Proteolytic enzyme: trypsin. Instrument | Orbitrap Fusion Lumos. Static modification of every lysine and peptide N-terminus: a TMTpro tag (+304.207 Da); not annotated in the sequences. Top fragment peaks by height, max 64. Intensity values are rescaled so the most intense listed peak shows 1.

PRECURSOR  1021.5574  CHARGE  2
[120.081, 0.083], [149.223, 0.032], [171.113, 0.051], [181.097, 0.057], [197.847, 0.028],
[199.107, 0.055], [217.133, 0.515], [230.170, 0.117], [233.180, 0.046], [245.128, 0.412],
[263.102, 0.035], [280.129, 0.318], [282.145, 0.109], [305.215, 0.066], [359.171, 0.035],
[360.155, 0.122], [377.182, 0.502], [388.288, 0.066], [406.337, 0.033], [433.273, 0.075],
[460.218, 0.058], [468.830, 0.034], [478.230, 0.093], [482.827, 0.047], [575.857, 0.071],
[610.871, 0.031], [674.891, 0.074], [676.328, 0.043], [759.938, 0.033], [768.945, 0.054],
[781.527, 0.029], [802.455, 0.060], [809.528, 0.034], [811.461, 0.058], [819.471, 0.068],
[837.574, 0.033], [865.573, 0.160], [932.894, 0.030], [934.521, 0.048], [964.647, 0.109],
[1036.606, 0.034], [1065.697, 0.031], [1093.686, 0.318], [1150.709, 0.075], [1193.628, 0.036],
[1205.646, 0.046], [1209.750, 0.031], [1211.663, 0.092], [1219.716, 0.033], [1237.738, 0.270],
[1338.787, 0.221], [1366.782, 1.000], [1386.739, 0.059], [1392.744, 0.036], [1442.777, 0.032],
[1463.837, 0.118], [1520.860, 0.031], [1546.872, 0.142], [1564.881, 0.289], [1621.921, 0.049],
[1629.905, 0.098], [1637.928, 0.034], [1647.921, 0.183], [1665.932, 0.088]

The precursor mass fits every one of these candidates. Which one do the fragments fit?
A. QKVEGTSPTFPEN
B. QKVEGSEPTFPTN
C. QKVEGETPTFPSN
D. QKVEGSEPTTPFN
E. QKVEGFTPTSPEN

Candidate D. Matched b and y ions per candidate: 7 for A, 11 for B, 5 for C, 14 for D and 5 for E.

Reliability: very strong
Fragment assignments:
ion	m/z
Imm-F	120.081
internal PT-CO	171.113
internal PT-H2O	181.097
internal PT	199.107
internal PF-CO	217.133
internal PF	245.128
y2-NH3	263.102
y2	280.129
cleaved tag	305.215
y3-H2O	359.171
y3-NH3	360.155
y3	377.182
b1	433.273
y4-H2O	460.218
y4	478.230
b7-H2O++	674.891
y6	676.328
a2	837.574
b2	865.573
b3	964.647
a4	1065.697
b4	1093.686
b5	1150.709
a6	1209.750
b6	1237.738
a7	1338.787
b7	1366.782
b8	1463.837
b9-H2O	1546.872
b9	1564.881
a10	1637.928
b10-H2O	1647.921
b10	1665.932